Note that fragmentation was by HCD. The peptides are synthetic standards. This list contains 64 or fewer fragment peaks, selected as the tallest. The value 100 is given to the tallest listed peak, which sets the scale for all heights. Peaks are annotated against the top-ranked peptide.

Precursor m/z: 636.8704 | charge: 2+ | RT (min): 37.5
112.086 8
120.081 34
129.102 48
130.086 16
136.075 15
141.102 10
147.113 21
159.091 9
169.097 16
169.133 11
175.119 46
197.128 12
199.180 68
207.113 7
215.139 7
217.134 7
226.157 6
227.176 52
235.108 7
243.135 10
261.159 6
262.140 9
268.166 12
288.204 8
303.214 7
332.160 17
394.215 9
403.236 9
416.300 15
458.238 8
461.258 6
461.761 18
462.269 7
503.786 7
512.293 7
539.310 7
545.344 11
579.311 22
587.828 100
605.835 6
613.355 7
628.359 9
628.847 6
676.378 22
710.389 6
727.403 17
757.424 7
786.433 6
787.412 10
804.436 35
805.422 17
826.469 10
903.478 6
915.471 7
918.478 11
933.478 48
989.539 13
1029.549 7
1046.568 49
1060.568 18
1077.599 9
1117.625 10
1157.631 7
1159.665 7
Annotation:
mz,ion
147.113,y1 +K
303.214,y2 +R
416.300,y3 +L
545.344,y4 +E
676.378,y5 +M
804.436,y6 +Q
933.478,y7 +E
1046.568,y8 +L
1159.665,y9 +L
227.176,b2 +LL
129.102,y1-H2O
130.086,y1-NH3
786.433,y6-H2O
787.412,y6-NH3
394.215,y6-NH3 2+
915.471,y7-H2O
458.238,y7-H2O 2+
1029.549,y8-NH3
710.389,b6-H2O
199.180,a2
628.359,precursor-NH3 2+
112.086,imm(R-NH3)
What it could be:
- LLLEQMELRK, probability 99%
PTMs: none
Error: -0.7 ppm
Backbone bonds with an ion: 9 of 9
Order not shown by the fragments: none